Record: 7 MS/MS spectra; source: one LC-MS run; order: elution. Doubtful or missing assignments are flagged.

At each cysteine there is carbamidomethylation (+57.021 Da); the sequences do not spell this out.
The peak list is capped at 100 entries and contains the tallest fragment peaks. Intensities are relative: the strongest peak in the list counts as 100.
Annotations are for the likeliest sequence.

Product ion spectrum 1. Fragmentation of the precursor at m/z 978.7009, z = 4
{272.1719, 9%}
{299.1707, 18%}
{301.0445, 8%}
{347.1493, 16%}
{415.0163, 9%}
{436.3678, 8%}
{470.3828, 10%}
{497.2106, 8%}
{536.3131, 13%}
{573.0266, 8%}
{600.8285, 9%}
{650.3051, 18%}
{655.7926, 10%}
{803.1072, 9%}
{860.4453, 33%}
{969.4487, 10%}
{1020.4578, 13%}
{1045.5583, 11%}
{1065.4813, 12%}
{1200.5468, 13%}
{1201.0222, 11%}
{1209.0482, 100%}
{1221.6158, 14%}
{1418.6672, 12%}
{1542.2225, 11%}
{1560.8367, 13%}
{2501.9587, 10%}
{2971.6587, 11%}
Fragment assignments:
mz,ion
650.3051,y6
860.4453,y8 +PI
1020.4578,y9 +C
1418.6672,y13
1209.0482,y22(2+)
497.2106,b4
1065.4813,b9
655.7926,b11(2+) +MN
1200.5468,y22-NH3(2+)
299.1707,int. NLA
Suggested sequence: FSFDPEKDVMNLAPMESGERPDTSPICPITEASSR with an M+1 precursor
Match confidence: tentative
Observed mass: 3910.774 Da (M+1 peak)

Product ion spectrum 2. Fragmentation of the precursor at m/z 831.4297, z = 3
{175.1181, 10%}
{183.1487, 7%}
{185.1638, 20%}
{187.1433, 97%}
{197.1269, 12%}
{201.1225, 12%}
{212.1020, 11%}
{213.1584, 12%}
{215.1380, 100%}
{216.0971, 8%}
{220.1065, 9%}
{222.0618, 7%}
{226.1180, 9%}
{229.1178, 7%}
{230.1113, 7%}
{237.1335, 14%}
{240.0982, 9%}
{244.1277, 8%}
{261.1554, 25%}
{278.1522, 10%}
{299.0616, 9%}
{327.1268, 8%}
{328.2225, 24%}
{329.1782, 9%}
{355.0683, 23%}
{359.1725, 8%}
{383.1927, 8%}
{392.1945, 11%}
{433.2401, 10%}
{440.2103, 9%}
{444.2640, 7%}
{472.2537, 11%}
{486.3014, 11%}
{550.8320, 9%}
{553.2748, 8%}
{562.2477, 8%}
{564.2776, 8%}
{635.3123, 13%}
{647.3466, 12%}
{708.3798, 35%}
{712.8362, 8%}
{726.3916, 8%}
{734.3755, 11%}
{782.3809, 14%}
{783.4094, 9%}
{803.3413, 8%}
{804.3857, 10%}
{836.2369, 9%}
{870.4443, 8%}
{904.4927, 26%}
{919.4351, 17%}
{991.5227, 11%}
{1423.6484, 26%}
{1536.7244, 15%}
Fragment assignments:
mz,ion
261.1554,y2 +NK
392.1945,y3 +M
782.3809,y7
919.4351,y8 +H
553.2748,y9(2+) +W
1423.6484,y13
1536.7244,y14 +L
804.3857,y15(2+) +A
215.1380,b2 +TL
328.2225,b3 +I
244.1277,y2-NH3
197.1269,b2-H2O
187.1433,a2
185.1638,int. IV-CO
201.1225,int. SL
213.1584,int. IV
216.0971,int. QS
229.1178,int. VE
329.1782,int. QSL
359.1725,int. LMN
Suggested sequence: TLIVEQSLALGGGFWHGGYLMNK with an M+1 precursor
Match confidence: good
PTMs: none; Intensity explained: 54%; Source protein: Thiamine thiazole synthase (thi4, A0A0K2G8T3); Observed mass: 2491.267 Da (M+1 peak)

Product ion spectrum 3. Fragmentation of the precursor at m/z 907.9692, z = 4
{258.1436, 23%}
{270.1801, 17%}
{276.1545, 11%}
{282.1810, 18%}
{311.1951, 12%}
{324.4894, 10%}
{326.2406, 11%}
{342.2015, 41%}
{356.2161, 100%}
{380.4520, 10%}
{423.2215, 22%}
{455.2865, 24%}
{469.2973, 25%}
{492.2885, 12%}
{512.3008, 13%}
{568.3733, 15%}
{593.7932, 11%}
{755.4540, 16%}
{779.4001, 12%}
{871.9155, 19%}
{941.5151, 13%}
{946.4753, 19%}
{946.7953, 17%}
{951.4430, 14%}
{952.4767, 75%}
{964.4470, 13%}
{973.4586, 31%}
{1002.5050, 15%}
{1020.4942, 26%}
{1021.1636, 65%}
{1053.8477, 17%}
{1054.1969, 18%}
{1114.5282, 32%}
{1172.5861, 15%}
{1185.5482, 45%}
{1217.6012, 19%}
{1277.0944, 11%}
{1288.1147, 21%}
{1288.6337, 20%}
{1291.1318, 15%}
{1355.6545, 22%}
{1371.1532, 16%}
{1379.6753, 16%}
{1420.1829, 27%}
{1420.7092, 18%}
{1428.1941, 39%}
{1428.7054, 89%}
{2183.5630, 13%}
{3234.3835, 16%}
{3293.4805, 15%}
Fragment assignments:
mz,ion
276.1545,y2 +EK
423.2215,y3 +F
951.4430,y7
1114.5282,y8 +Y
1185.5482,y9 +A
1379.6753,y25(2+)
1428.1941,y26(2+) +P
952.4767,y26(3+)
1020.4942,y28(3+) +GF
356.2161,b3 +LLE
469.2973,b4 +L
568.3733,b5 +V
258.1436,y2-H2O
1371.1532,y25-NH3(2+)
270.1801,int. LVG
282.1810,int. PAI
342.2015,int. ELV
455.2865,int. LELV
1428.7054,y26(2+) M+1
Suggested sequence: LLELVGFPAIIRPSFTMGGTGGNIAYNREEFEK with an M+2 precursor
Match confidence: good
PTMs: none; Intensity explained: 54%; Source protein: Carbamoyl phosphate synthase large chain (carB, A0A0K2GFT3); Observed mass: 3627.848 Da (M+2 peak)

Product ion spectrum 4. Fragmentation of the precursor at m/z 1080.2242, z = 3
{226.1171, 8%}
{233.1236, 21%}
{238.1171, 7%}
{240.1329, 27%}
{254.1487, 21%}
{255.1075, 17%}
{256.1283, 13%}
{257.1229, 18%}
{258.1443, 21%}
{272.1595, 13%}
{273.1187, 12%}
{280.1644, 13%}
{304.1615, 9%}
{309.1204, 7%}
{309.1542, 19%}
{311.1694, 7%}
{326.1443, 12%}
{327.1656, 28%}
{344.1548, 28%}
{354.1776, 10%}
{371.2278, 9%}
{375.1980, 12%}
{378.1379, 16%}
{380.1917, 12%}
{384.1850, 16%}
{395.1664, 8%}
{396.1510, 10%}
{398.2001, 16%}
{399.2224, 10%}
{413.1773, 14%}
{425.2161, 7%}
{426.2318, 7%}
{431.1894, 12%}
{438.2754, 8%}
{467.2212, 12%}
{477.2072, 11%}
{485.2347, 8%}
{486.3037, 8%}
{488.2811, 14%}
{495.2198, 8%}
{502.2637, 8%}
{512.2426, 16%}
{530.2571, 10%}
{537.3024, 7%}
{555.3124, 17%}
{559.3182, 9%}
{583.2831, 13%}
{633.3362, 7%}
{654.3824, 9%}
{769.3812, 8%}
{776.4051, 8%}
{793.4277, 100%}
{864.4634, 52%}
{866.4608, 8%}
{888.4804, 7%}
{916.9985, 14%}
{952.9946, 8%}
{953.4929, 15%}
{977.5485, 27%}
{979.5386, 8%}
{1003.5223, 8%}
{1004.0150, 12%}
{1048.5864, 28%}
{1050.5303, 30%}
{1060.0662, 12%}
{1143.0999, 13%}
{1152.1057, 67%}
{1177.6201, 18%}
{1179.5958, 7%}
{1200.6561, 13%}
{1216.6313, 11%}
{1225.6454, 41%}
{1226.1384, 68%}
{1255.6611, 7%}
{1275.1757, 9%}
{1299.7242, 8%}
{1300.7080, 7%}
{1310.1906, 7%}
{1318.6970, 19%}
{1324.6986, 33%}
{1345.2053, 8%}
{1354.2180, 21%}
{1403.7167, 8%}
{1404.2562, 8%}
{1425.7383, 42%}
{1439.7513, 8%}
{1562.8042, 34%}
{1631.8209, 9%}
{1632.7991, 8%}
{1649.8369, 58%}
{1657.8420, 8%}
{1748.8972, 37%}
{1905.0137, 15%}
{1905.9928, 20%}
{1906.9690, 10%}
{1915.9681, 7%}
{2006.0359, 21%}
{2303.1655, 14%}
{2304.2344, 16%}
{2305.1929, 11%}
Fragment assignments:
mz,ion
304.1615,y2 +ER
375.1980,y3 +A
488.2811,y4 +L
559.3182,y5 +A
280.1644,y5(2+)
793.4277,y7 +PH
864.4634,y8 +A
977.5485,y9 +L
1048.5864,y10 +A
1177.6201,y11 +E
1324.6986,y12 +F
1425.7383,y13 +T
1562.8042,y14 +H
1649.8369,y15 +S
1748.8972,y16 +V
1905.0137,y18 +GV
952.9946,y18(2+)
2006.0359,y19 +T
1003.5223,y19(2+)
1060.0662,y20(2+) +L
1152.1057,y22(2+) +PS
1225.6454,y23(2+) +F
1275.1757,y24(2+) +V
1318.6970,y25(2+) +S
1354.2180,y26(2+) +A
344.1548,b4
431.1894,b5 +S
530.2571,b6 +V
776.4051,y7-NH3
1631.8209,y15-H2O
1632.7991,y15-NH3
1143.0999,y22-H2O(2+)
1216.6313,y23-H2O(2+)
1310.1906,y25-NH3(2+)
1345.2053,y26-H2O(2+)
326.1443,b4-H2O
413.1773,b5-H2O
512.2426,b6-H2O
583.2831,b7-H2O
769.3812,b9-H2O
1657.8420,b18-NH3
502.2637,a6
240.1329,int. SVA-H2O
254.1487,int. LTG-H2O
255.1075,int. GQS-H2O
257.1229,int. AGQ
258.1443,int. SVA
272.1595,int. LTG
273.1187,int. GQS
371.2278,int. LTGV
399.2224,int. PSLT
425.2161,int. VSHT
555.3124,int. PSLTGV
953.4929,y18(2+) M+1
1004.0150,y19(2+) M+1
1226.1384,y23(2+) M+1
Suggested sequence: SAGQSVASVFPSLTGVVSHTFEALAPHALAER with an M+2 precursor
Match confidence: firm
PTMs: none; Intensity explained: 70%; Source protein: N-acetyl-gamma-glutamyl-phosphate reductase (argC, A0A0K2GB54); Observed mass: 3237.651 Da (M+2 peak)

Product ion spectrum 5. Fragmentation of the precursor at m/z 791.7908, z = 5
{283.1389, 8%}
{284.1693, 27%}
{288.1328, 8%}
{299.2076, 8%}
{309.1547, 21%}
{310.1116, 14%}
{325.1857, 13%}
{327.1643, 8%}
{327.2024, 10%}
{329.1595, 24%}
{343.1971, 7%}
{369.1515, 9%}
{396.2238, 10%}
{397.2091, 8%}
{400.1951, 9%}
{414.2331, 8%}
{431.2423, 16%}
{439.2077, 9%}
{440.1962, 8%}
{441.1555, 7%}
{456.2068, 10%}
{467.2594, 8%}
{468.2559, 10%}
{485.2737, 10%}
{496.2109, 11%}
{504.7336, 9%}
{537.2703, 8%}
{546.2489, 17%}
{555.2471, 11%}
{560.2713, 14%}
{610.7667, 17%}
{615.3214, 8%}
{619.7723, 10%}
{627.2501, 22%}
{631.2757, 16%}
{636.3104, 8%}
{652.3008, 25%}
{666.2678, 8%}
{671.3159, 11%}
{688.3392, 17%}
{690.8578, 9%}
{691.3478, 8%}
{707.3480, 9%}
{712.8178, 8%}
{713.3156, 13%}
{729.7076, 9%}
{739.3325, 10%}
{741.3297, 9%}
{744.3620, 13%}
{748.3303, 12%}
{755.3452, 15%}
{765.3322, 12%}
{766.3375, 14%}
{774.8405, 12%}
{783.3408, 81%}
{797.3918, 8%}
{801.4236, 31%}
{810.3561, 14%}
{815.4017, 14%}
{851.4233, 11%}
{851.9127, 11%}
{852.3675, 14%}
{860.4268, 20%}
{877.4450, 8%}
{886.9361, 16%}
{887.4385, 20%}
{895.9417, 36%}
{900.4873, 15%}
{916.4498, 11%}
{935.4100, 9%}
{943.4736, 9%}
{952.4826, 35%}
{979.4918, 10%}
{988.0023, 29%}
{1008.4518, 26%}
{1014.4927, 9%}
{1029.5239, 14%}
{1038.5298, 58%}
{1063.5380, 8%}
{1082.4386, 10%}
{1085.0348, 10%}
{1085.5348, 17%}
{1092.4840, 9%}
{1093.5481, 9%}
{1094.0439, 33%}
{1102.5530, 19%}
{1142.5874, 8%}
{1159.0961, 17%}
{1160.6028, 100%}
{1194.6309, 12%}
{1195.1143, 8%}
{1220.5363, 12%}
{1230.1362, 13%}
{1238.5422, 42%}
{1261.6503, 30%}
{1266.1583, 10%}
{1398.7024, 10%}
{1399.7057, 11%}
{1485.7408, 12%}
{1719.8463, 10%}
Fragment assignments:
mz,ion
284.1693,y2 +HK
431.2423,y3 +F
560.2713,y4 +E
688.3392,y5 +Q
801.4236,y6 +L
900.4873,y7 +V
1063.5380,y8 +Y
1160.6028,y9 +P
1261.6503,y10 +T
1398.7024,y11 +H
1485.7408,y12 +S
1719.8463,y14 +SF
860.4268,y14(2+)
895.9417,y15(2+) +A
952.4826,y16(2+) +L
988.0023,y17(2+) +A
1038.5298,y18(2+) +T
1102.5530,y19(2+) +Q
1159.0961,y20(2+) +L
1194.6309,y21(2+) +A
1230.1362,y22(2+) +A
343.1971,b4
537.2703,b6 +GH
652.3008,b7 +D
783.3408,b8 +M
1008.4518,b10 +PQ
504.7336,b10(2+)
555.2471,b11(2+) +T
1238.5422,b12 +E
619.7723,b12(2+)
712.8178,b13(2+) +W
748.3303,b14(2+) +A
671.3159,y5-NH3
1142.5874,y9-H2O
690.8578,y11-H2O(2+)
691.3478,y11-NH3(2+)
851.4233,y14-H2O(2+)
851.9127,y14-NH3(2+)
886.9361,y15-H2O(2+)
887.4385,y15-NH3(2+)
943.4736,y16-H2O(2+)
979.4918,y17-NH3(2+)
1029.5239,y18-H2O(2+)
1093.5481,y19-H2O(2+)
1094.0439,y19-NH3(2+)
325.1857,b4-H2O
765.3322,b8-H2O
496.2109,b10-NH3(2+)
1092.4840,b11-NH3
546.2489,b11-H2O(2+)
1220.5363,b12-H2O
610.7667,b12-H2O(2+)
739.3325,b14-H2O(2+)
774.8405,b15-H2O(2+)
810.3561,b16-H2O(2+)
755.3452,a8
309.1547,int. PQT-H2O
310.1116,int. GHD
327.1643,int. PQT
327.2024,int. AAAL
329.1595,int. WAA
400.1951,int. WAAA
414.2331,int. ALQT
441.1555,int. GHDM
456.2068,int. PQTE
713.3156,b13(2+) M+1
766.3375,b8-H2O M+1
1399.7057,y11 M+1
Suggested sequence: GVSVGHDMPQTEWAAALQTALASFSHTPYVLQEFHK with an M+1 precursor
Match confidence: firm
PTMs: none; Intensity explained: 79%; Source protein: Glutathionylspermidine synthase pre-ATP-grasp-like domain-containing protein (NITMOv2_4077, A0A0K2GHR0); Observed mass: 3953.918 Da (M+1 peak)

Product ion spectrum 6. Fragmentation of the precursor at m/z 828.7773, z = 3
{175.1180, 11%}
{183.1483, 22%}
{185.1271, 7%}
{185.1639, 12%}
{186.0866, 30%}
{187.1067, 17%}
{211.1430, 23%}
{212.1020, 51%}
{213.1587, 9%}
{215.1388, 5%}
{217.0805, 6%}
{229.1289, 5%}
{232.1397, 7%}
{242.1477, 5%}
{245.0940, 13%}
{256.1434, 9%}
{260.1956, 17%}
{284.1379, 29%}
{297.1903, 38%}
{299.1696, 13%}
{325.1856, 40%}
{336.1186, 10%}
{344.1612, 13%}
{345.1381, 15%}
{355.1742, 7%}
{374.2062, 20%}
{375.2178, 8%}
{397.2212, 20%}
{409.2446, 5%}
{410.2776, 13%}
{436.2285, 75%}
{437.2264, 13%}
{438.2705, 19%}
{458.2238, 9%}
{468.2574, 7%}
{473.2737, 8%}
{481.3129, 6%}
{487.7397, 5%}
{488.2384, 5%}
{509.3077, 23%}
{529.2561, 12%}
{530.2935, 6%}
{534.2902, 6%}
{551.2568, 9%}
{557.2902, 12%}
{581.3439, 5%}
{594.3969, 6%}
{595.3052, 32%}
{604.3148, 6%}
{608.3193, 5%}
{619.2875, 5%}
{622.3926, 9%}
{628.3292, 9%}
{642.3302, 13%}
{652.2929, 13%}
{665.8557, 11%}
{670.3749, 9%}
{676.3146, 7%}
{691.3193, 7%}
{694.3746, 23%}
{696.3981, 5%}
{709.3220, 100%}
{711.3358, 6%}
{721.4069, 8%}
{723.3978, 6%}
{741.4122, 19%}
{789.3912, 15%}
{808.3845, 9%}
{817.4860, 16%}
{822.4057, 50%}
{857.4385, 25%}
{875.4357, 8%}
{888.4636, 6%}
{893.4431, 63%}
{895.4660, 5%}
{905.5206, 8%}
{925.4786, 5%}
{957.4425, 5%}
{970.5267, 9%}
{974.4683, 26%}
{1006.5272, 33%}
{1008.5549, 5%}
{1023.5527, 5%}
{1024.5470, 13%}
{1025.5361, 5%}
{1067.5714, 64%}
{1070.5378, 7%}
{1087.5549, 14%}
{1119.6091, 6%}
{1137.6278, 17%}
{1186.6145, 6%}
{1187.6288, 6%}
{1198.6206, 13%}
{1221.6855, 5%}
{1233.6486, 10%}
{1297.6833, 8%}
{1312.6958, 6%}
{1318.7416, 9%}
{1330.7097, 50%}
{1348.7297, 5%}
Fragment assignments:
mz,ion
260.1956,y2 +LK
375.2178,y3 +D
595.3052,y5 +GY
694.3746,y6 +V
857.4385,y7 +Y
970.5267,y8 +L
1067.5714,y9 +P
534.2902,y9(2+)
1198.6206,y10 +M
1297.6833,y11 +V
186.0866,b2 +AN
299.1696,b3 +L
642.3302,b6 +PM[Oxidation]V
789.3912,b7 +F
974.4683,b9 +QG
1087.5549,b10 +L
1186.6145,b11 +V
957.4425,b9-NH3
1023.5527,b10-CH4SO
1070.5378,b10-NH3
1221.6855,b12-CH4SO
325.1856,int. NLP
336.1186,int. GYD
344.1612,int. PM[Oxidation]V
374.2062,int. PLY
473.2737,int. PLYV
530.2935,int. PLYVG
619.2875,int. PM[Oxidation]VFQ
1024.5470,b10-CH4SO M+1
Suggested sequence: ANLPM[Oxidation]VFQGLVVMPLYVGYDLK with an M+1 precursor
Match confidence: good
PTMs: oxidation on M5; Intensity explained: 30%; Source protein: Proteasome subunit beta (prcB, A0A0K2GG69); Observed mass: 2483.310 Da (M+1 peak)

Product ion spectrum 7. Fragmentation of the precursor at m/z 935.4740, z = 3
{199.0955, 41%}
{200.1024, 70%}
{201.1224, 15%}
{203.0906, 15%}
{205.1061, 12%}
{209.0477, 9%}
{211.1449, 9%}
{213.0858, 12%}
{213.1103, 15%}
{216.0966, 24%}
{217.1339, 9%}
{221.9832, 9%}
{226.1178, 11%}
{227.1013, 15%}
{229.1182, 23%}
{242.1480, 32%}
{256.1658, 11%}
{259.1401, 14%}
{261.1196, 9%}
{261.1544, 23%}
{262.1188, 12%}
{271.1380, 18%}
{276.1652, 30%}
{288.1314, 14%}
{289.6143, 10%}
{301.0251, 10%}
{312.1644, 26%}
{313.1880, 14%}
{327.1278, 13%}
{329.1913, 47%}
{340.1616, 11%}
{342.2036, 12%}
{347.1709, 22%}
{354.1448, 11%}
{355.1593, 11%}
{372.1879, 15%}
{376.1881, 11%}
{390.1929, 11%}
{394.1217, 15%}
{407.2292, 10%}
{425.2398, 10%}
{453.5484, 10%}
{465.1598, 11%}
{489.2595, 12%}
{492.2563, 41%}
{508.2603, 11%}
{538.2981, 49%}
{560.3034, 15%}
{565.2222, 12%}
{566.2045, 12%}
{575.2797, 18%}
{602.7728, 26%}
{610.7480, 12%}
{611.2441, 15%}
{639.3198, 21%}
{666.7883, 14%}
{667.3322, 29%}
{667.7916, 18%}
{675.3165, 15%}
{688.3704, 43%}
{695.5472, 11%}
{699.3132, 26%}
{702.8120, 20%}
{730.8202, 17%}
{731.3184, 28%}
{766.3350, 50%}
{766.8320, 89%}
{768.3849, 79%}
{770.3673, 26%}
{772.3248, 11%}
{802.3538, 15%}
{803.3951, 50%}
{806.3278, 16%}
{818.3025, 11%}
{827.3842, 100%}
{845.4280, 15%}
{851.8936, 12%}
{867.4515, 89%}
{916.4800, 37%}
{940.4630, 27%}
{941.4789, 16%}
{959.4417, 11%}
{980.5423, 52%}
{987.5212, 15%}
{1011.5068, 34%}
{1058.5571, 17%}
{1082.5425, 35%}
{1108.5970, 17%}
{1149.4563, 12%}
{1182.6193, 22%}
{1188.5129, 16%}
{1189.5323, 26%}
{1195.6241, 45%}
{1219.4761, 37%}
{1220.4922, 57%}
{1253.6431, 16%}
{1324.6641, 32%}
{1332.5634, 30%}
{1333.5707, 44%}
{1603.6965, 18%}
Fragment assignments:
mz,ion
276.1652,y2 +TR
538.2981,y4 +YV
667.3322,y5 +E
768.3849,y6 +T
867.4515,y7 +V
980.5423,y8 +L
1108.5970,y9 +Q
1195.6241,y10 +S
1324.6641,y11 +E
200.1024,b2 +AQ
347.1709,b3 +F
575.2797,b5 +LD
688.3704,b6 +L
259.1401,y2-NH3
376.1881,y6-NH3(2+)
342.2036,int. LDL
394.1217,int. YDD
465.1598,int. AYDD
Suggested sequence: AQFLDLLTAYDDIESQLVTEYVTR with an M+1 precursor
Match confidence: firm
PTMs: none; Intensity explained: 27%; Source protein: Uncharacterized protein (NITMOv2_4347, A0A0K2GID2); Observed mass: 2803.400 Da (M+1 peak)

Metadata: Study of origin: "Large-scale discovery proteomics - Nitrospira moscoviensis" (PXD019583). Species: Nitrospira moscoviensis. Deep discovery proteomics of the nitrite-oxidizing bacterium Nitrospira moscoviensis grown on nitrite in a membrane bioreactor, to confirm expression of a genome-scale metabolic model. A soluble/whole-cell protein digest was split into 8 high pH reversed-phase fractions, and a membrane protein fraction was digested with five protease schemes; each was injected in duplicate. Protease used: trypsin. Analysis was carried out on Q Exactive.